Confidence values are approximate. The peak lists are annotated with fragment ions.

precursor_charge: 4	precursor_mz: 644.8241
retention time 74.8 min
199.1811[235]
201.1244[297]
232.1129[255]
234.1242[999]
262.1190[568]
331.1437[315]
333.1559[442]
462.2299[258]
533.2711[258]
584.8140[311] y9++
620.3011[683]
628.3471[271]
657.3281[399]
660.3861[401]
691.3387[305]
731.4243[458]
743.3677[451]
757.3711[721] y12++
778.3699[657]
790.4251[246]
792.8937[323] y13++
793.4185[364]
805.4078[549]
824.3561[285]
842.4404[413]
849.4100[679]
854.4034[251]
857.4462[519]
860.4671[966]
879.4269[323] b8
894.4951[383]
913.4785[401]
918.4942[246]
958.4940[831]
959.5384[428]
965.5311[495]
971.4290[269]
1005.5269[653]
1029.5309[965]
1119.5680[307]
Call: IHESSPLDLASEEPERLPC(cam)LQR 60%
Precursor neutral mass: 2575.267 Da
Another precursor seems to contribute: NFATSLYSM(ox)IK (2+), giving b2 262.1190, b3 333.1559, y5 657.3281, y7 857.4462, y8 958.4940, y9 1029.5309

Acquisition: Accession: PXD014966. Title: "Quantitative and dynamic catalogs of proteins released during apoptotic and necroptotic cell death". The origin of the sample is Homo sapiens. Sample details: time: 7 h; method: label-free. The proteins had been digested by trypsin. Note that fragmentation was by HCD.